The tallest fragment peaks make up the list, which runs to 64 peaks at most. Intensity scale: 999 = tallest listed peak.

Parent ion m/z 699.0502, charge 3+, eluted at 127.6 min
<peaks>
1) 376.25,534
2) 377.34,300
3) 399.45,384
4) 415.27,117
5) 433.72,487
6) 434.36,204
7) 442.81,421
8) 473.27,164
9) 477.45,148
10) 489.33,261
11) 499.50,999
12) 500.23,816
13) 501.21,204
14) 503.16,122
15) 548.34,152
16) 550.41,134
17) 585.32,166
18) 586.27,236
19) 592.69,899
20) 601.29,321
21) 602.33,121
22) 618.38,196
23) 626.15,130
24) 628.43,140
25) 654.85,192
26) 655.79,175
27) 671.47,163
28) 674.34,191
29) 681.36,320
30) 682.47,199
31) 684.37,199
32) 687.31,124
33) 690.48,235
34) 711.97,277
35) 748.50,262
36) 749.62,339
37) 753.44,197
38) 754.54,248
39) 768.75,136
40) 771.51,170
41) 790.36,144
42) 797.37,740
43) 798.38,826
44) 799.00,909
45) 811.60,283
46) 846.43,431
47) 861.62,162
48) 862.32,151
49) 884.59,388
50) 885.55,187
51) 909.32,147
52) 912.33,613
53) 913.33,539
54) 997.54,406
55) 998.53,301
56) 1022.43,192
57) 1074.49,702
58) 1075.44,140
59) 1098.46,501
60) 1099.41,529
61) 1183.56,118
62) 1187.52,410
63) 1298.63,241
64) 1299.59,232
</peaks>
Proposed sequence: [TMT6plex]-NQIVSLLWDPVTPC[Nethylmaleimide]R
Assignment confidence: 99%
Mods: a TMT 6/10/11-plex tag on the N-terminus and N-ethylmaleimide on C14
Formula: C92[13C]4H152N23[15N]O26S
Error: +7.3 ppm
Bond coverage: 9 of 14
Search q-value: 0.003
From protein: Elongator complex protein 1 (Elp1, Q7TT37)
Protein positions: 344-358
Taxon: Mus musculus
Measured neutral mass: 2094.129 Da
Peak assignments:
<peaks>
1) 376.25,534 [?]
2) 377.34,300 [?]
3) 399.45,384 [?]
4) 415.27,117 [?]
5) 433.72,487 [?]
6) 434.36,204 [?]
7) 442.81,421 [?]
8) 473.27,164 [?]
9) 477.45,148 [?]
10) 489.33,261 [?]
11) 499.50,999 [b7++]
12) 500.23,816 [y3]
13) 501.21,204 [y3 iso1]
14) 503.16,122 [?]
15) 548.34,152 [?]
16) 550.41,134 [?]
17) 585.32,166 [b3]
18) 586.27,236 [?]
19) 592.69,899 [b8++]
20) 601.29,321 [y4]
21) 602.33,121 [y4 iso1]
22) 618.38,196 [?]
23) 626.15,130 [?]
24) 628.43,140 [?]
25) 654.85,192 [?]
26) 655.79,175 [?]
27) 671.47,163 [?]
28) 674.34,191 [?]
29) 681.36,320 [?]
30) 682.47,199 [?]
31) 684.37,199 [b4]
32) 687.31,124 [?]
33) 690.48,235 [?]
34) 711.97,277 [?]
35) 748.50,262 [?]
36) 749.62,339 [?]
37) 753.44,197 [b5-H2O]
38) 754.54,248 [?]
39) 768.75,136 [?]
40) 771.51,170 [b5]
41) 790.36,144 [?]
42) 797.37,740 [y6]
43) 798.38,826 [b12++]
44) 799.00,909 [?]
45) 811.60,283 [?]
46) 846.43,431 [?]
47) 861.62,162 [?]
48) 862.32,151 [?]
49) 884.59,388 [b6]
50) 885.55,187 [b6 iso1]
51) 909.32,147 [?]
52) 912.33,613 [y7]
53) 913.33,539 [?]
54) 997.54,406 [b7]
55) 998.53,301 [b7 iso1]
56) 1022.43,192 [?]
57) 1074.49,702 [?]
58) 1075.44,140 [?]
59) 1098.46,501 [y8]
60) 1099.41,529 [?]
61) 1183.56,118 [b8]
62) 1187.52,410 [?]
63) 1298.63,241 [b9]
64) 1299.59,232 [b9 iso1]
</peaks>

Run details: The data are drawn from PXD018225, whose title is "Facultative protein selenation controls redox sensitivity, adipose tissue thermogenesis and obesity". Taxonomy: Mus musculus. Proteolysis was carried out with trypsin. Fragment spectra were generated by CID and measured on LTQ Orbitrap Velos. Fragments were measured at unit resolution, so match them within 0.5 m/z.